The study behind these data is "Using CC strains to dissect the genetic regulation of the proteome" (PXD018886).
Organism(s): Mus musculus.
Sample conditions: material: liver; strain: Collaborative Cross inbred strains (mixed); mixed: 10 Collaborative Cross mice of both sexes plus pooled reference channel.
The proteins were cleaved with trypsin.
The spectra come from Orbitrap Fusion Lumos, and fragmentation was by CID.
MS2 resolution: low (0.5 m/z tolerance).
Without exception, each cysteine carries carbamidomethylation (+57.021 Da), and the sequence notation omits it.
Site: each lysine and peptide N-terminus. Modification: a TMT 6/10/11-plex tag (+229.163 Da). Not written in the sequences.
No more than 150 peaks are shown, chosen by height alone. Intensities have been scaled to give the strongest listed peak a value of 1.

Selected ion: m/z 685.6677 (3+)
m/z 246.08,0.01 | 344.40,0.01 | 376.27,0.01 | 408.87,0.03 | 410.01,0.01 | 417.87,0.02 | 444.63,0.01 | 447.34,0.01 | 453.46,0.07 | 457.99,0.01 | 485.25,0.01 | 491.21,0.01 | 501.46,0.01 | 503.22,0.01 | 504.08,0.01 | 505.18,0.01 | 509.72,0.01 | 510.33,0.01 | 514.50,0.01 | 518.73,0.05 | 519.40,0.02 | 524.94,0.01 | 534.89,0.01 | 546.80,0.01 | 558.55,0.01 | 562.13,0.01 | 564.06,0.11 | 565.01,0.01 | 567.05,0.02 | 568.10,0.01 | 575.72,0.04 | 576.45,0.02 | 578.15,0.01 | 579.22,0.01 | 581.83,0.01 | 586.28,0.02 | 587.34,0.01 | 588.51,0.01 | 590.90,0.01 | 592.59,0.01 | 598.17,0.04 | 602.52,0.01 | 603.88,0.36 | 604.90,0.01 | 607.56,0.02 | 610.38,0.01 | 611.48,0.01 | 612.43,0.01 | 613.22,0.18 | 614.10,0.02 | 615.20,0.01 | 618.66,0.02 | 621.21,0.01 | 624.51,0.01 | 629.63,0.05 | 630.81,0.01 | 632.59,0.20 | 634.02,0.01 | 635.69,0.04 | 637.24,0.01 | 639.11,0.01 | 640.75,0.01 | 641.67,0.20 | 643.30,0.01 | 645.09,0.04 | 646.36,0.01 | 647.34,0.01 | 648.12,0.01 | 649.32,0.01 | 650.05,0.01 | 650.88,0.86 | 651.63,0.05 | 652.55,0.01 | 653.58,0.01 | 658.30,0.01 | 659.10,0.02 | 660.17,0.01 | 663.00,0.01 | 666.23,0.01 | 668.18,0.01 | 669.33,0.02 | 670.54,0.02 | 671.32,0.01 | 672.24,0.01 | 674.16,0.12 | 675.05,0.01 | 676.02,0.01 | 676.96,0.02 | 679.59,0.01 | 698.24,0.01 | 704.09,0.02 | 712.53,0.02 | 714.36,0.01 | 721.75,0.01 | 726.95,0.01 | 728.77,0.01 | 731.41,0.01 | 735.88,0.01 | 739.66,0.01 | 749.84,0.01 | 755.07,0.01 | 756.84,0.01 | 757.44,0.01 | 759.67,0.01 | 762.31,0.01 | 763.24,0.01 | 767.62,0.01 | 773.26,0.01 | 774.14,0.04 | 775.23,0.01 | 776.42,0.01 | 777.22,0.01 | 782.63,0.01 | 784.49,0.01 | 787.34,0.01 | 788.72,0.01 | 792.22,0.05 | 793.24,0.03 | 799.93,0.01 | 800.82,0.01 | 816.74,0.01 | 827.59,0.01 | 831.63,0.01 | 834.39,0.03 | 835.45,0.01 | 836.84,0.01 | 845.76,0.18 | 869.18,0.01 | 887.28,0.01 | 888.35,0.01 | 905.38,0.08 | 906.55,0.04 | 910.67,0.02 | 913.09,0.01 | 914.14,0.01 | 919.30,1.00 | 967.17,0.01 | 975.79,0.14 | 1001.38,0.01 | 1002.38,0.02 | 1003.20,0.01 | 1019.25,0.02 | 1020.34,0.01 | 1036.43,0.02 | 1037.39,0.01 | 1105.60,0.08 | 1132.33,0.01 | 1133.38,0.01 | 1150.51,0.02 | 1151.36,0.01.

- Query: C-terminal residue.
  Serine, i.e. S.

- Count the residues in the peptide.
  15 residues long.

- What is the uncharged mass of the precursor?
  First m/z − 1.00728, then × 3: 2053.981 Da.

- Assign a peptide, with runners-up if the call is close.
  NIETFAMNICEHFLS - 99%

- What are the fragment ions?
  [(792.22, "y6"), (834.39, "b5"), (518.73, "b7++"), (632.59, "b9++"), (845.76, "b12++"), (919.30, "b13++"), (975.79, "b14++"), (774.14, "y6-H2O"), (669.33, "b4-H2O"), (775.23, "y6-H2O 13C"), (793.24, "y6 13C"), (835.45, "b5 13C")]